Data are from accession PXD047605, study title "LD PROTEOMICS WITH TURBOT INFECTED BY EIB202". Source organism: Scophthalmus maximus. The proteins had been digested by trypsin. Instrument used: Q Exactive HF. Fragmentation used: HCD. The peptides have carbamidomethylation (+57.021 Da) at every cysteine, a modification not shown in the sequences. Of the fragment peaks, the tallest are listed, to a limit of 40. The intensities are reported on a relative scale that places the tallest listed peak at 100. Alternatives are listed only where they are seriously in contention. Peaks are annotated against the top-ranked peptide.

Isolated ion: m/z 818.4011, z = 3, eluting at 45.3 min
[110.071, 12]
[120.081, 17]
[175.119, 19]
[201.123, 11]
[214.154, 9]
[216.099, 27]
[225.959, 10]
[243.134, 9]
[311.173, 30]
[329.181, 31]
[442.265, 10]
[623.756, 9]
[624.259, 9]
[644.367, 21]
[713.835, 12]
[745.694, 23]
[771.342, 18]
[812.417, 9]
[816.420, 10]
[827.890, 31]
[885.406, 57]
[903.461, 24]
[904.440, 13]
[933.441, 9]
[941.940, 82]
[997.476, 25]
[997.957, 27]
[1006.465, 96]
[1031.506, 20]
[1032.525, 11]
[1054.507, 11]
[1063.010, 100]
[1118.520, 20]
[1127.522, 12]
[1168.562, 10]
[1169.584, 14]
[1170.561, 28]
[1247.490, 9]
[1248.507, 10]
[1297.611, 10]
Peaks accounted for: 110.07 (Imm-H) | 175.12 (y1+) | 201.12 (b2+) | 216.10 (int SQ) | 243.13 (int LE) | 311.17 (b3-H2O+) | 329.18 (b3+) | 442.27 (b4+) | 644.37 (y5+) | 713.84 (y12++) | 771.34 (y13++) | 816.42 (y7+) | 827.89 (y14++) | 885.41 (y15++) | 903.46 (y8+) | 933.44 (y16-NH3++) | 941.94 (y16++) | 997.48 (y17-H2O++) | 997.96 (y17-NH3++) | 1006.47 (y17++) | 1031.51 (y9+) | 1054.51 (y18-NH3++) | 1063.01 (y18++) | 1118.52 (y19-NH3++) | 1168.56 (y10+) | 1170.56 (y20++) | 1297.61 (y11+)
Top candidate: ISQLELDLDEEHQSGDQLIDR - confident, 99%
Modified residues: none
Monoisotopic mass: 2452.1718 Da
Error: +3.9 ppm
Explained intensity: 83%
Neutral mass: 2452.181 Da